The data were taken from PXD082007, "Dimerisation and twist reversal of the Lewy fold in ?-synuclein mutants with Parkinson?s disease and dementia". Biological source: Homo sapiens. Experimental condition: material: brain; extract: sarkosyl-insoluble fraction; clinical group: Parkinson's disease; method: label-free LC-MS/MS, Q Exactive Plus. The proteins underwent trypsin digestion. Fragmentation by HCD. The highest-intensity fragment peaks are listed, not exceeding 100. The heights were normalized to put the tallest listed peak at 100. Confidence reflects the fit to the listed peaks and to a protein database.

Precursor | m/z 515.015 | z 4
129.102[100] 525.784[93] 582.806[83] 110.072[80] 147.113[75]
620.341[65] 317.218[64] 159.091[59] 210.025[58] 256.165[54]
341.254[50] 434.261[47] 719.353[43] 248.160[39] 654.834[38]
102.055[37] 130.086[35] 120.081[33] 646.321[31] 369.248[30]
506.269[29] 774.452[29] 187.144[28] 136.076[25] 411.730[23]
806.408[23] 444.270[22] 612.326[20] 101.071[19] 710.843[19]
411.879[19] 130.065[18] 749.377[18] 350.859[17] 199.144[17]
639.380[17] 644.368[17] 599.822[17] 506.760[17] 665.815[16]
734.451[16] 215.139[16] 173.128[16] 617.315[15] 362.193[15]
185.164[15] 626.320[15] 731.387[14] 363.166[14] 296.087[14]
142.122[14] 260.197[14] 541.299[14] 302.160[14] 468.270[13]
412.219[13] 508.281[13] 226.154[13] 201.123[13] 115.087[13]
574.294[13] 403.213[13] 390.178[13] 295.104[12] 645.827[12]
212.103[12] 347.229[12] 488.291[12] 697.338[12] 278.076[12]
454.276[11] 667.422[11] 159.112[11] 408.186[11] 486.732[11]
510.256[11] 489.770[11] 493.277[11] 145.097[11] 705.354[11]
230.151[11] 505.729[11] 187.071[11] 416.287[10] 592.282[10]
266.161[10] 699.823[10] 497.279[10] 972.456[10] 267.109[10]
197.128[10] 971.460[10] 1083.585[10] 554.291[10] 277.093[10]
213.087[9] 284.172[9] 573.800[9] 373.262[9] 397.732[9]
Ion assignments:
147.11 y1
248.16 y2
347.23 y3
434.26 y4
620.34 y5
749.38 y6
806.41 y7
362.19 b6(2+)
411.73 b7(2+)
468.27 b8(2+)
525.78 b9(2+)
350.86 b9(3+)
582.81 b10(2+)
626.32 b11(2+)
654.83 b12(2+)
719.35 b13(2+)
129.10 y1-18
130.09 y1-17
230.15 y2-18
302.16 y5-17(2+)
403.21 b7-17(2+)
573.80 b10-18(2+)
574.29 b10-17(2+)
617.32 b11-18(2+)
645.83 b12-18(2+)
646.32 b12-17(2+)
710.84 b13-17(2+)
173.13 VT-28 internal
187.07 GE internal
201.12 VT internal
102.06 imm E
110.07 imm H
159.09 imm W
Peptide: ARMARHVLDNSGEWSVTK
Match confidence: 0.99
Theoretical neutral mass: 2056.0272 Da; Intensity explained: 49%; Cleavages seen: 12 of 17; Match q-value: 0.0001; Protein match: Dephospho-CoA kinase domain-containing protein (DCAKD, Q8WVC6); Protein's organism: Homo sapiens; Measured neutral mass: 2056.031 Da; Order not shown by the fragments: A1-H6